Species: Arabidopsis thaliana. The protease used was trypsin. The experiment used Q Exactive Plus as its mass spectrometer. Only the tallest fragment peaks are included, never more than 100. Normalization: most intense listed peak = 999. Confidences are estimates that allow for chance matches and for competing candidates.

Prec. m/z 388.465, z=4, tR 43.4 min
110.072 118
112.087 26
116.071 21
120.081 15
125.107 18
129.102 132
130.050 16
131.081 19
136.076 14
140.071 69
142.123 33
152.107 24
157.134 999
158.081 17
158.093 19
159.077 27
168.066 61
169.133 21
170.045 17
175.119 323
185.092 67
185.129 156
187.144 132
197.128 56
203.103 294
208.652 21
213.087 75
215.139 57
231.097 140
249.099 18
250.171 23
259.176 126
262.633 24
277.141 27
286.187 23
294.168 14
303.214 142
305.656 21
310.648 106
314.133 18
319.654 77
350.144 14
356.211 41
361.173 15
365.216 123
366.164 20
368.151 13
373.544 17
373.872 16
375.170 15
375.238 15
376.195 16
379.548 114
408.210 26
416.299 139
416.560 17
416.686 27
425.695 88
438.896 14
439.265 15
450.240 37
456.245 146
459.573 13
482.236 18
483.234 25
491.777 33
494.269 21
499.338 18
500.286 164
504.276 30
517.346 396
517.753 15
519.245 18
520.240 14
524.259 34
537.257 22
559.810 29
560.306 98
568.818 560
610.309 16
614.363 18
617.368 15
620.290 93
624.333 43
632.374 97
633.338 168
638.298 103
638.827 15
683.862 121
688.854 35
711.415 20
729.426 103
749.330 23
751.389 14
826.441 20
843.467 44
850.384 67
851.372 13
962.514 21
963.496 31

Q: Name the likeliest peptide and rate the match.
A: ALTEHRNPDTLKR
Confidence in the match: very high

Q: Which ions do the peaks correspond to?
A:
- a2, 157.134
- y9^2, 568.818
- y4, 517.346
- y1, 175.119
- internal-TE-CO, 203.103
- y10^2, 633.338
- y8^2, 500.286
- b2, 185.129
- y11^3, 456.245
- y2, 303.214
- internal-TE, 231.097
- y3, 416.299
- internal-LT-CO, 187.144
- y4^2, 259.176
- y6^2, 365.216
- y11^2, 683.862
- Imm-H, 110.072
- y9^3, 379.548
- y6, 729.426
- y9-NH3^2, 560.306
- y5, 632.374
- internal-PD, 213.087
- internal-PD-CO, 185.092
- internal-LT, 215.139
- internal-LT-H2O, 197.128
- y7, 843.467
- y10-H2O^2, 624.333
- y6-H2O^2, 356.211
- internal-TEHR, 524.259
- y8-NH3^2, 491.777
- y9-H2O^2, 559.810
- internal-HRN, 408.210
- Imm-R-NH3, 112.087
- internal-RNPD, 483.234
- y4-H2O^2, 250.171
- y2-NH3, 286.187
- y3^2, 208.652
- y6-H2O, 711.415
- y7-NH3, 826.441
- y1-NH3, 158.093
- internal-PDT, 314.133
- y4-H2O, 499.338
- y5-H2O, 614.363
- b9^2, 517.753
- internal-HR, 294.168

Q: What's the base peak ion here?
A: For m/z 157.134, the assignment is a2: the first 2 residues (AL), charge 1+, minus CO.

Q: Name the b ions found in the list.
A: b2 and b9.